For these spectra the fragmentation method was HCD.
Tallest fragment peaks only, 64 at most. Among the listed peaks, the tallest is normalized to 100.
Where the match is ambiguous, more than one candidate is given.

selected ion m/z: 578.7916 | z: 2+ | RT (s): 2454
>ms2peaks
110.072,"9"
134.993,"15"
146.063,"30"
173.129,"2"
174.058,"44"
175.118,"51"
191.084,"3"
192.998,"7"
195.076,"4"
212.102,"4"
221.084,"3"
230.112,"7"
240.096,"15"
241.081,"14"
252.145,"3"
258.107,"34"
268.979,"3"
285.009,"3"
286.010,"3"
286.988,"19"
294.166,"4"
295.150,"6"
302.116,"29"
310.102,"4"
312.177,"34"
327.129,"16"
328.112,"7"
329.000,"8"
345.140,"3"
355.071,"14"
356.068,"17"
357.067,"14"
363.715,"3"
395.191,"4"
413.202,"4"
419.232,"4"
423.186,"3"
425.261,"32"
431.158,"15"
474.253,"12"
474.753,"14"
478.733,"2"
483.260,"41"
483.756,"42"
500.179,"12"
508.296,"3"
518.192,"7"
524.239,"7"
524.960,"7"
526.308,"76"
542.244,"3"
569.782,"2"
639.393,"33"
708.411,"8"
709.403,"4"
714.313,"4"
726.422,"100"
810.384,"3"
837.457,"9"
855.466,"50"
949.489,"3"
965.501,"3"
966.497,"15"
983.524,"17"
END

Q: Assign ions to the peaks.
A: 175.118: y1+, 312.177: y2+, 425.261: y3+, 526.308: y4+, 639.393: y5+, 726.422: y6+, 363.715: y6++, 855.466: y7+, 983.524: y8+, 174.058: b1+, 302.116: b2+, 431.158: b3+, 518.192: b4+, 294.166: y2-H2O+, 295.150: y2-NH3+, 508.296: y4-H2O+, 708.411: y6-H2O+, 709.403: y6-NH3+, 837.457: y7-H2O+, 419.232: y7-H2O++, 966.497: y8-NH3+, 483.260: y8-H2O++, 483.756: y8-NH3++, 500.179: b4-H2O+, 714.313: b6-H2O+, 146.063: a1+, 569.782: parent-H2O++, 230.112: internal-QE-CO, 240.096: internal-QE-H2O, 258.107: internal-QE, 327.129: internal-QES-H2O, 345.140: internal-QES, 110.072: imm. H

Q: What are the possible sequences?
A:
1) [+42.0106]-MQESLTLHR - 0.99